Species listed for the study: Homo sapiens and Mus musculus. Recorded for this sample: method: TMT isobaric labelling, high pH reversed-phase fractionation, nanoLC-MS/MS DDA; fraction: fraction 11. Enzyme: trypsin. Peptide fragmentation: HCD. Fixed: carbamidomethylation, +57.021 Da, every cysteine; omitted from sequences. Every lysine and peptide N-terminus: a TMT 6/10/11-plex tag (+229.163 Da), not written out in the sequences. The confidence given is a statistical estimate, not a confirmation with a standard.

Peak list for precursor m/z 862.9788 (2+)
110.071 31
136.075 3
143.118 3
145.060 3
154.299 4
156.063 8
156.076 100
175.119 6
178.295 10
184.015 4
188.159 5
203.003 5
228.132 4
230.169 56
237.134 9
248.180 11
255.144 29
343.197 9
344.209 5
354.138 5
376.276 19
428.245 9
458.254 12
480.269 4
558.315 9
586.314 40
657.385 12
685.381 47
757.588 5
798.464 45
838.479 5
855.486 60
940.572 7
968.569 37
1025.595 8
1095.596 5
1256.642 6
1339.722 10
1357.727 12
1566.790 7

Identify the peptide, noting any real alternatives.
NNQVLGIGSGSTIVH
Posterior probability: 99%

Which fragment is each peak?
- 110.07: immonium H
- 145.06: GS internal
- 156.08: y1
- 228.13: QV internal
- 230.17: intact tag
- 237.13: y2-H2O
- 255.14: y2
- 344.21: b1
- 458.25: b2
- 558.32: a3
- 586.31: b3
- 657.39: a4
- 685.38: b4
- 798.46: b5
- 855.49: b6
- 940.57: a7
- 968.57: b7
- 1025.60: b8
- 1095.60: b9-NH3
- 1339.72: b12-H2O
- 1357.73: b12

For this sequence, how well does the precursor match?
Expected m/z 862.9783; deviation +0.6 ppm.